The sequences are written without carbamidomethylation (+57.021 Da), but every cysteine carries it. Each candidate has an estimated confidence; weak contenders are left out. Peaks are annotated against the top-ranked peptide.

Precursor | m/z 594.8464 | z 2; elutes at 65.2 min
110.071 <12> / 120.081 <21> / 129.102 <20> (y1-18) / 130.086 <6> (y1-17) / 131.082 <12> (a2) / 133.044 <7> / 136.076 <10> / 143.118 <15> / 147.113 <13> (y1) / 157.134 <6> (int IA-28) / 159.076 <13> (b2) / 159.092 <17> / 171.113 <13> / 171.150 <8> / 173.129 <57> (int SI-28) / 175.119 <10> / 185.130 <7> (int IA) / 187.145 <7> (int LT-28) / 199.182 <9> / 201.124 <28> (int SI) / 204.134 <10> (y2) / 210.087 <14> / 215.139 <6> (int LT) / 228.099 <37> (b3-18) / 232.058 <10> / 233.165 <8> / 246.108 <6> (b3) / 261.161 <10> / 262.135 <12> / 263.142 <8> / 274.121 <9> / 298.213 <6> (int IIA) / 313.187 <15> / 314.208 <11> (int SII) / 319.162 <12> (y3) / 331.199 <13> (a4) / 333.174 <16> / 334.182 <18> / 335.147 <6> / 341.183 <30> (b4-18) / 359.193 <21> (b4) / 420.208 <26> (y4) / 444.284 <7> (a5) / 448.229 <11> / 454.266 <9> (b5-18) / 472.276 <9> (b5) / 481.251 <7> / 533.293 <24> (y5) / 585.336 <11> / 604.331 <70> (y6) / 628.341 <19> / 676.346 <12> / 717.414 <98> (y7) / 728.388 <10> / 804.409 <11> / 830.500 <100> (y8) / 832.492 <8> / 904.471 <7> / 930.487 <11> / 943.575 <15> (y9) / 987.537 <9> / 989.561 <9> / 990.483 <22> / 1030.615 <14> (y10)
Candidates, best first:
#1 ASSIIIALTDGK [very high, 99%]
Modified residues: none
Calculated monoisotopic mass: 1187.6762 Da
Mass error: +1.8 ppm
Share of listed intensity explained: 64%
Bond coverage: 10 of 11
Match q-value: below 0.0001
From protein: Anthrax toxin receptor 2 (Antxr2, Q6DFX2)
Protein's organism: Mus musculus
Order not fixed by the main ion series: A1-S2

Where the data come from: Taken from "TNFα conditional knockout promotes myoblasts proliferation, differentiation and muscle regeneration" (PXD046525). The sample originates from Mus musculus. Sample conditions: material: primary myoblasts; genotype: floxed control (Tnf flox); time: 2 days differentiation; extract: cytoplasmic protein fraction. The digestion used trypsin. Note that the data were acquired on Orbitrap Exploris 480 with HCD fragmentation.